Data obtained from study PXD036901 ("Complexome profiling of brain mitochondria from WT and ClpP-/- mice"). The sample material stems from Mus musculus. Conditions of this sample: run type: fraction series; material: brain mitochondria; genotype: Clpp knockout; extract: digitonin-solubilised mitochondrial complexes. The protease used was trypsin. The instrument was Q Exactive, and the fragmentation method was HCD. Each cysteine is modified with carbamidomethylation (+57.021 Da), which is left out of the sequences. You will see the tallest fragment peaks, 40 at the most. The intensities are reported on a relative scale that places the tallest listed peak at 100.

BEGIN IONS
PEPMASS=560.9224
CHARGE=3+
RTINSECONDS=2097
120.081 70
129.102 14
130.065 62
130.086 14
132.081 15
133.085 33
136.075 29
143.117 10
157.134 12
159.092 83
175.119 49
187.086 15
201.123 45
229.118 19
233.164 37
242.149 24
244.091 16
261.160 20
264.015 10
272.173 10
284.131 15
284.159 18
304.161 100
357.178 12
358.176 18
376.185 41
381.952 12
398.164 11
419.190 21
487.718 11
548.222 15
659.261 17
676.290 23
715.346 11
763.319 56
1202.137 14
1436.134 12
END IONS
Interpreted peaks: 175.12 [y1 +R], 304.16 [y2 +E], 419.19 [y3 +D], 548.22 [y4 +E], 676.29 [y5 +Q], 763.32 [y6 +S], 261.16 [b2 +IF], 376.19 [b3 +D], 659.26 [y5-NH3], 358.18 [b3-H2O], 233.16 [a2], 201.12 [internal-DL-CO], 229.12 [internal-DL], 242.15 [internal-LQ], 244.09 [internal-QD], 357.18 [internal-DLQ], 120.08 [immonium F], 159.09 [immonium W]
Assignment: IFDLQDWSQEDER - 99%
PTMs: none | Formula: C73H105N19O27 | Theoretical neutral mass: 1679.7427 Da | Mass error: +1.6 ppm | From protein: Succinate--CoA ligase [ADP-forming] subunit beta, mitochondrial (Sucla2, Q9Z2I9) | Protein positions: 288-300 | Precursor neutral mass: 1679.745 Da | Residues the ladder does not order: I1-F2, L4-W7